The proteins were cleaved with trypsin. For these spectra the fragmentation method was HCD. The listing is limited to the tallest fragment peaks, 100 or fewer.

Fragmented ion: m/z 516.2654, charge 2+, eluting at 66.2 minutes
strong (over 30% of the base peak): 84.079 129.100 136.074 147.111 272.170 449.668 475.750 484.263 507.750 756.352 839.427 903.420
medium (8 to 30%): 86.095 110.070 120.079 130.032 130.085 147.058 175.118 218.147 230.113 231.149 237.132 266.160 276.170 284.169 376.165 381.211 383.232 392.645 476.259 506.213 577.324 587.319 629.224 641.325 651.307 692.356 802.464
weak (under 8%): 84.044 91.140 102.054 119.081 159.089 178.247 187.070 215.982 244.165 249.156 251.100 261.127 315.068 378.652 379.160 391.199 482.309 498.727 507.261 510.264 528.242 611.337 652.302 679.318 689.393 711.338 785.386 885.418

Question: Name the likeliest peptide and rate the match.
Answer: KFDLM(ox)YAK, probability 99%

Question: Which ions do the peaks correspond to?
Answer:
84.079: K-17 immonium
86.095: L/I immonium
120.079: F immonium
129.100: y1-18
130.085: y1-17
136.074: Y immonium
147.111: y1
218.147: y2
276.170: b2
381.211: y3
391.199: b3
484.263: prec-64^2
507.261: prec-18^2
507.750: prec-17^2
528.242: y4
641.325: y5
651.307: b5
692.356: y6-64
756.352: y6
839.427: y7-64
885.418: b7
903.420: y7

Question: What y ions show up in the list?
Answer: y1, y2, y3, y4, y5, y6 and y7.

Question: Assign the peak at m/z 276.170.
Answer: m/z: 276.170 | Ion: b2 | Description: the first 2 residues (KF), charge 1+

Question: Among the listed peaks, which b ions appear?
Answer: b2, b3, b5 and b7.

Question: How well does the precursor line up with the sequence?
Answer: We calculate m/z 516.2652, so the error is +0.5 ppm.